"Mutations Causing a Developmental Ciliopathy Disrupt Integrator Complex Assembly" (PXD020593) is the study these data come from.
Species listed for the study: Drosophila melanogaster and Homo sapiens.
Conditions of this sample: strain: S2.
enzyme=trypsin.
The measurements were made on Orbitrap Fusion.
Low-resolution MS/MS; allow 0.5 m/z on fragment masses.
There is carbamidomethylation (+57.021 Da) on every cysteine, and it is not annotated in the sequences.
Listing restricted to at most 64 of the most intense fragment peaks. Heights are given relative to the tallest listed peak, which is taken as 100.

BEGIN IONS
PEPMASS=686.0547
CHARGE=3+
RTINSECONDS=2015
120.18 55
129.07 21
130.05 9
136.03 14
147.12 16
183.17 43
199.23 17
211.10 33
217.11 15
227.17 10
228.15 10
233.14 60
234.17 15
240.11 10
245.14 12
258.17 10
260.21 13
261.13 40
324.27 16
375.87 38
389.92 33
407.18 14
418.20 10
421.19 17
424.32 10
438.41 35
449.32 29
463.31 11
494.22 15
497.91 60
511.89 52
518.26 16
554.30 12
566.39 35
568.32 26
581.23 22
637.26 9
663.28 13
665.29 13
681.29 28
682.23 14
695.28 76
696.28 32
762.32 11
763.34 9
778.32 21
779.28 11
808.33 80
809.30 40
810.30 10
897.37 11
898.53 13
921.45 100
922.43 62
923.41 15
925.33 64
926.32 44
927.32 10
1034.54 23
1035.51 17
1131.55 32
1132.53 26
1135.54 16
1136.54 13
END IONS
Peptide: LFEKYPFPILINSSFIK - 99%
Formula: C103H154N20O24 | Theoretical neutral mass: 2055.1445 Da | Explained intensity: 70% | Cleavages seen: 13 of 16 | Protein: Integrator complex subunit 7 (defl, Q9VT41) | Location: 53-69 | Species: Drosophila melanogaster | Measured neutral mass: 2055.142 Da | Order not fixed by the main ion series: L1-F2, E3-K4, F15-I16
Peaks accounted for:
mz,ion
120.18,F immonium
129.07,y1-H2O
136.03,Y immonium
147.12,y1
233.14,a2
261.13,b2
389.92,b6^2
407.18,y3
463.31,b7^2
494.22,y4
511.89,b8^2
518.26,b4
566.39,y10^2
568.32,b9^2
581.23,y5
663.28,b5-H2O
681.29,b5
682.23,b5 isotope
695.28,y6
696.28,y6 isotope
778.32,b6
779.28,b6 isotope
808.33,y7
809.30,y7 isotope
897.37,a7
898.53,y15^2
921.45,y8
922.43,y8 isotope
925.33,b7
926.32,b7 isotope
1034.54,y9
1035.51,y9 isotope
1131.55,y10
1132.53,y10 isotope
1135.54,b9
1136.54,b9 isotope